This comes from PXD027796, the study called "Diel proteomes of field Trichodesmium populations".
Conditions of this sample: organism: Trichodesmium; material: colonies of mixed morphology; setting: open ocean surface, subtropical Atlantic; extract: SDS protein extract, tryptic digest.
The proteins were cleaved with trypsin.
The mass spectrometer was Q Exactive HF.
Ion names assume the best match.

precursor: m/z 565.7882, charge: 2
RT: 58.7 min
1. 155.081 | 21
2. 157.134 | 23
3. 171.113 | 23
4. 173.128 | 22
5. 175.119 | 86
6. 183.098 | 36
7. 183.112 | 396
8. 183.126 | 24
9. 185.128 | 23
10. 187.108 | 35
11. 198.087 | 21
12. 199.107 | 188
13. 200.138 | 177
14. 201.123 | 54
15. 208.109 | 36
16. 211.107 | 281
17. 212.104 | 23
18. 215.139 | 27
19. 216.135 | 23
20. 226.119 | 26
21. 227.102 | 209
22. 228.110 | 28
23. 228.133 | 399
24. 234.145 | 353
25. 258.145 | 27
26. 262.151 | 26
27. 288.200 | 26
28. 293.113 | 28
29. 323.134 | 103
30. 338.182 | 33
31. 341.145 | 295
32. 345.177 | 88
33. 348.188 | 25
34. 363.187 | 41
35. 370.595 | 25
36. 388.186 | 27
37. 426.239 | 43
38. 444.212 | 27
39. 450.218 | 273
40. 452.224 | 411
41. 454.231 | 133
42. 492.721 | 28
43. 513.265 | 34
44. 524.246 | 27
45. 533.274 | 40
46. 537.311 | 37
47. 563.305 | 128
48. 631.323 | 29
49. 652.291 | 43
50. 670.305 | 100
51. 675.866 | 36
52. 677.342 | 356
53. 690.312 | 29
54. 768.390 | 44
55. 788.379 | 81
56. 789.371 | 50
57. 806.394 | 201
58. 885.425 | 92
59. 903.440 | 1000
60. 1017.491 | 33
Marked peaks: y2 +SK at 234.15; y3 +E at 363.19; y4 +S at 450.22; y5 +L at 563.31; y6 +N at 677.34; y7 +E at 806.39; y8 +P at 903.44; y8++ at 452.22; y9 +N at 1017.49; b2 +IN at 228.13; b4 +PE at 454.23; b7 +NLS at 768.39; y2-H2O at 216.14; y3-H2O at 345.18; y7-H2O at 788.38; y7-NH3 at 789.37; y8-H2O at 885.43; b2-NH3 at 211.11; a2 at 200.14; int(LS-CO) at 173.13; int(LS-H2O) at 183.11; int(PE-CO) at 199.11; int(LS) at 201.12; int(NP) at 212.10; int(PE) at 227.10; int(NPE-H2O) at 323.13; int(NPE) at 341.15; int(PENLSE) at 670.31
Proposed peptide: INPENLSESK
Probability: 99%
Mods: none | Chemical formula: C47H79N13O19 | Theoretical neutral mass: 1129.5615 Da | Precursor error: +0.3 ppm | Share of listed intensity explained: 85% | Cleavages seen: 8 of 9 | Neutral mass: 1129.562 Da | Specificity: one end was not made by the enzyme